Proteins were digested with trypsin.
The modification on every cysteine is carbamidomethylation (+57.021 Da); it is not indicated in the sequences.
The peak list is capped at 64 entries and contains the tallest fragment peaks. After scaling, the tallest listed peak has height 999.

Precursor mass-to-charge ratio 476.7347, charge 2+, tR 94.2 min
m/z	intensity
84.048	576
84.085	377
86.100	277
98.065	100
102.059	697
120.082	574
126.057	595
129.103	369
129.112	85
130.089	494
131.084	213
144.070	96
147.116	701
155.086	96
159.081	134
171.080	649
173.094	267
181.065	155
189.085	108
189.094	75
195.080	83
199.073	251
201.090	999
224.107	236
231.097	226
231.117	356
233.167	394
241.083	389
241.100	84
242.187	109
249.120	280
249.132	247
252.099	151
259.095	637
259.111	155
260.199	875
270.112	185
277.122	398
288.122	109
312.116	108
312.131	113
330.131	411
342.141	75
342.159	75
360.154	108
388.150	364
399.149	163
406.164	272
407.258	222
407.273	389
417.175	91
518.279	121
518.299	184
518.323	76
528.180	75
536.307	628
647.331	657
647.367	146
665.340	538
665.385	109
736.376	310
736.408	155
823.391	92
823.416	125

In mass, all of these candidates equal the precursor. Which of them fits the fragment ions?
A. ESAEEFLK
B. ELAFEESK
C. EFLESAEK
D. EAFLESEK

Pick A, ESAEEFLK.

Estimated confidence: firm
Identified fragments: 120.082 imm(F); 129.103 y1-H2O+; 130.089 y1-NH3+; 189.085 a2+; 199.073 b2-H2O+; 242.187 y2-H2O+; 260.199 y2+; 270.112 b3-H2O+; 288.122 b3+; 399.149 b4-H2O+; 407.258 y3+; 518.299 y4-H2O+; 536.307 y4+; 647.331 y5-H2O+; 665.340 y5+; 736.376 y6+; 823.416 y7+